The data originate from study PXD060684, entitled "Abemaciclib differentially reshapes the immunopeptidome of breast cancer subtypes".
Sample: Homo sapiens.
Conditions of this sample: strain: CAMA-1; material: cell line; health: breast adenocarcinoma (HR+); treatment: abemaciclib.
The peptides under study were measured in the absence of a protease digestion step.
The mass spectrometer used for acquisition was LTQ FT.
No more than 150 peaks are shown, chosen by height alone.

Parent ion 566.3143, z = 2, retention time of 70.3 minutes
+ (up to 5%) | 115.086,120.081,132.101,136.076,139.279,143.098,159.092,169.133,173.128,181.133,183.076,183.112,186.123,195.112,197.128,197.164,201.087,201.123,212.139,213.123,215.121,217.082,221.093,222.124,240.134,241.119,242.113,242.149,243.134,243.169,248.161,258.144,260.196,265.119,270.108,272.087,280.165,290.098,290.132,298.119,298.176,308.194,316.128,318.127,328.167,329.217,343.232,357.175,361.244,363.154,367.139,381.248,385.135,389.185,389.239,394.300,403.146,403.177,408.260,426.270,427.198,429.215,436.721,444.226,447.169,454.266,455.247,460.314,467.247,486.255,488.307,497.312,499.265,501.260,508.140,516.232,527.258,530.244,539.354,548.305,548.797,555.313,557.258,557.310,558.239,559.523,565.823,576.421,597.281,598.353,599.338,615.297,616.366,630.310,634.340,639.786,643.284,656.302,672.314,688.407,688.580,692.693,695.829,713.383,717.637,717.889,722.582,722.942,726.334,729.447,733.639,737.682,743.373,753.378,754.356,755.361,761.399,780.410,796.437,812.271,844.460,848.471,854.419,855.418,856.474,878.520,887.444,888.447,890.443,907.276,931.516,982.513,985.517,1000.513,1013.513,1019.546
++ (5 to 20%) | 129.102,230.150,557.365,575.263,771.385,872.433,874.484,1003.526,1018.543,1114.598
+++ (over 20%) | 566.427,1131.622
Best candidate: KEWMPVTKL (high, 99%)
Theoretical neutral mass: 1130.6158 Da
Error: -1.5 ppm
Matched intensity: 65%
Species: Homo sapiens
Order not shown by the fragments: none
Fragment matches: y1 132.101; immonium W 159.092; internal PV-CO 169.133; internal VT-CO 173.128; internal VT-H2O 183.112; internal PV 197.128; internal VT 201.123; a2 230.150; b2-H2O 240.134; b2-NH3 241.119; y2-NH3 243.169; b2 258.144; y2 260.196; internal PVT-H2O 280.165; internal WM-CO 290.132; internal EW-H2O 298.119; internal PVT 298.176; internal EW 316.128; internal WM 318.127; internal MPV 328.167; internal VTK 329.217; y3-H2O 343.232; y3 361.244; internal PVTK 426.270; b3-NH3 427.198; internal MPVT 429.215; b7^2+ 436.721; b3 444.226; internal EWM 447.169; y4 460.314; y5-H2O 539.354; b4-H2O 557.258; precursor-H2O^2+ 557.310; y5 557.365; b4-NH3 558.239; b4 575.263; b5 672.314; y6 688.407; b6-H2O 753.378; b6-NH3 754.356; b6-NH3 isotope 755.361; b6 771.385; b7-H2O 854.419; b7-H2O isotope 855.418; y7-H2O 856.474; b7 872.433; y7 874.484; b8-H2O 982.513; y8-H2O 985.517; y8 1003.526; precursor 1131.622